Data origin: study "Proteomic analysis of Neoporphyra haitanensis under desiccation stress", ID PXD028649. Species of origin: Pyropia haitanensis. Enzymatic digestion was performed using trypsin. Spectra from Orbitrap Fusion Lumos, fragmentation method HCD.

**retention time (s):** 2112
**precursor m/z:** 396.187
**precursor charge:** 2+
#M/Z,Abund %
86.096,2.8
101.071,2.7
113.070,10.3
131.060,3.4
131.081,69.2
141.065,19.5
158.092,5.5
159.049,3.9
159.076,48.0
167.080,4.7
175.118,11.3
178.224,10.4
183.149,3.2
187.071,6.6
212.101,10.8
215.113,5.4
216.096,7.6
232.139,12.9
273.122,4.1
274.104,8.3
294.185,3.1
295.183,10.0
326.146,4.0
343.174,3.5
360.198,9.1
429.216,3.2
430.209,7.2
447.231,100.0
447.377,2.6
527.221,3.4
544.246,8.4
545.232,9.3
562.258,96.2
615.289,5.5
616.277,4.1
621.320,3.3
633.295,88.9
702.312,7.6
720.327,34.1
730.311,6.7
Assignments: 447.231: y4, 562.258: y5, 633.295: y6, 131.081: a2, 159.076: b2, 720.327: y7, 141.065: b2-H2O, 232.139: y2, 175.118: y1, 212.101: b3-H2O, 545.232: y5-NH3, 360.198: y3, 544.246: y5-H2O, 274.104: SAD internal, 216.096: SQ internal, 702.312: y7-H2O, 430.209: y4-NH3, 187.071: AD internal, 158.092: y1-NH3, 615.289: y6-H2O, 215.113: y2-NH3, 273.122: y5-NH3++, 343.174: y3-NH3, 429.216: y4-H2O, 101.071: imm Q
Leading candidate: ASADSQGR
Estimated confidence: 99%
Modified residues: none
Monoisotopic mass: 790.3569 Da
Source protein: C-phycocyanin alpha chain (cpcA, Q1XDA9)
Neutral mass: 790.359 Da
Residues whose order the peaks leave open: none